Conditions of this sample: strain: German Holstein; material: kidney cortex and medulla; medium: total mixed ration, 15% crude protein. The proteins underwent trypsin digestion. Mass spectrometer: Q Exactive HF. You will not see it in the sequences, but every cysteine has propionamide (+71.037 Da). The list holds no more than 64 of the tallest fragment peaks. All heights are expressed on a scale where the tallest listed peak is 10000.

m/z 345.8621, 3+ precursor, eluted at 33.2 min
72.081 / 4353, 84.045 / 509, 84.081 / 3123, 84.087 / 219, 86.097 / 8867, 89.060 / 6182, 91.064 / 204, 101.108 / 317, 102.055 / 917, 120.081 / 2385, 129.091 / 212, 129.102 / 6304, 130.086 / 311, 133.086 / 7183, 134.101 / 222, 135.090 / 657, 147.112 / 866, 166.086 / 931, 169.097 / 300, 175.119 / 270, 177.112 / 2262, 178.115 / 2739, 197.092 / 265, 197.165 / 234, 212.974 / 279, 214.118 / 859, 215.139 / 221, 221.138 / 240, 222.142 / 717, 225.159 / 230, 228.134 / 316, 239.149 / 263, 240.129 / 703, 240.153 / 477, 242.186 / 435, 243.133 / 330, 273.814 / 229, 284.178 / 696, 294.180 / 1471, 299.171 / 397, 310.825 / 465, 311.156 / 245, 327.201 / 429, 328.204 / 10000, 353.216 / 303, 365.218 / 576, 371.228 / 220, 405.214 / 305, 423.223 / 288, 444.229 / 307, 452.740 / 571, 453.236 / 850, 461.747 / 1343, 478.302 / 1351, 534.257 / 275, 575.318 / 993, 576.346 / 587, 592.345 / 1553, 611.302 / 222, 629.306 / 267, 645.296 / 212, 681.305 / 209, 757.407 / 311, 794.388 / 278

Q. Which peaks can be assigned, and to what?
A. y1 (166.086); y2 (294.180); y3 (423.223); y5 (681.305); y6 (794.388); y7^2 (461.747); b2 (242.186); y3-18 (405.214); y4-18 (534.257); y7-18^2 (452.740); y7-17^2 (453.236); b2-17 (225.159); internal KLE-18 (353.216); internal KLE (371.228); immonium E-18 (84.045); immonium K-17 (84.081); immonium L/I (86.097); immonium K (101.108); immonium E (102.055); immonium F (120.081)

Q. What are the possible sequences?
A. LKLEEEKF, probability 99%

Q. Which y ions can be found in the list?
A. y1, y2, y3, y5, y6 and y7.